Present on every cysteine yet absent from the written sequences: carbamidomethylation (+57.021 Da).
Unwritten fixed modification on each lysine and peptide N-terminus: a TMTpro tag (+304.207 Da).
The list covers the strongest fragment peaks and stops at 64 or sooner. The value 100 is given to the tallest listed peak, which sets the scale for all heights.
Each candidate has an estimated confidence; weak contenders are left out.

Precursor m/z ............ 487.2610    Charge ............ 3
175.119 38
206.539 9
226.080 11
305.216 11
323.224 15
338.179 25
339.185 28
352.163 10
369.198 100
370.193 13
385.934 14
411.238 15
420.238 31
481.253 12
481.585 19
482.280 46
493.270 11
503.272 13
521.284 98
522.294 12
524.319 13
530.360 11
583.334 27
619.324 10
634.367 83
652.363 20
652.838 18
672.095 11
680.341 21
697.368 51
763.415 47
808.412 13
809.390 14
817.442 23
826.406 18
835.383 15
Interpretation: DTLENTIGHR
How sure: 99%
Molecular formula: C55[13C]7H103N17[15N]2O21
Monoisotopic mass: 1458.7751 Da
Backbone bonds with an ion: 8 of 9
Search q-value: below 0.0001
Protein match: Enoyl-CoA delta isomerase 1, mitochondrial (ECI1, P42126)
Order not shown by the fragments: G8-H9
Peaks accounted for:
m/z 175.119: y1+
m/z 369.198: y3+
m/z 420.238: b1+
m/z 481.253: precursor-H2O+++
m/z 481.585: precursor-NH3+++
m/z 482.280: y4+
m/z 503.272: b2-H2O+
m/z 521.284: b2+
m/z 583.334: y5+
m/z 634.367: b3+
m/z 680.341: y6-NH3+
m/z 697.368: y6+
m/z 763.415: b4+
m/z 808.412: y7-H2O+
m/z 809.390: y7-NH3+
m/z 826.406: y7+

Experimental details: The study's record names Homo sapiens and Bos taurus. Sample details: strain: Expi293; material: cell line tryptic peptides; treatment: Tris quench. The peptides result from digestion with trypsin. How were the spectra acquired? On Orbitrap Ascend, using HCD.